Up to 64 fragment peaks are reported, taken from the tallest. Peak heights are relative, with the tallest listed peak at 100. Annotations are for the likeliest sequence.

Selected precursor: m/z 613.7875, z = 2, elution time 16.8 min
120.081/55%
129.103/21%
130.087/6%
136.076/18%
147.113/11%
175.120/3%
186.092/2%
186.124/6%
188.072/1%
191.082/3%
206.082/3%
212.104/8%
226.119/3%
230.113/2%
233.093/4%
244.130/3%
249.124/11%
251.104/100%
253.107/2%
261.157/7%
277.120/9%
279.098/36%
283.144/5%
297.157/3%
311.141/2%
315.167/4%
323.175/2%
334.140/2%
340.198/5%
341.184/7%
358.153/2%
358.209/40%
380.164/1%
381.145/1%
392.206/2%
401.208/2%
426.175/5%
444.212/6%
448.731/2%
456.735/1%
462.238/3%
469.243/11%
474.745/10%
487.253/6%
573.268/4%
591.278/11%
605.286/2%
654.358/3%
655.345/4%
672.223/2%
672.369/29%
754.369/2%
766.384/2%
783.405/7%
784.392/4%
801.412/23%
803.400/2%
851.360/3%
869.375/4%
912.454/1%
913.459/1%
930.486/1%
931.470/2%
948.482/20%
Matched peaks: 147.113 y1 | 261.157 y2 | 358.209 y3 | 487.253 y4 | 672.369 y6 | 801.412 y7 | 401.208 y7^2 | 948.482 y8 | 474.745 y8^2 | 279.098 b2 | 869.375 b7 | 129.103 y1-18 | 130.087 y1-17 | 244.130 y2-17 | 340.198 y3-18 | 341.184 y3-17 | 469.243 y4-18 | 654.358 y6-18 | 655.345 y6-17 | 783.405 y7-18 | 784.392 y7-17 | 392.206 y7-18^2 | 851.360 b7-18 | 251.104 a2 | 186.124 internal GK | 212.104 internal PN | 249.124 internal FE-28 | 277.120 internal FE | 283.144 internal YF-28 | 297.157 internal EGK-18 | 311.141 internal YF | 315.167 internal EGK | 334.140 internal FEG | 444.212 internal EGKE | 462.238 internal FEGK | 120.081 imm(F) | 136.076 imm(Y)
Likeliest peptide: DYFEGKEPNK, 0.99
Calculated mass: 1225.5615 Da; Mass error: -0.9 ppm; Backbone bonds with an ion: 7 of 9; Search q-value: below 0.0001; Neutral mass: 1225.560 Da; Order not fixed by the main ion series: D1-Y2, G5-K6

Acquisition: Digestion protease: trypsin. Fragmentation = HCD.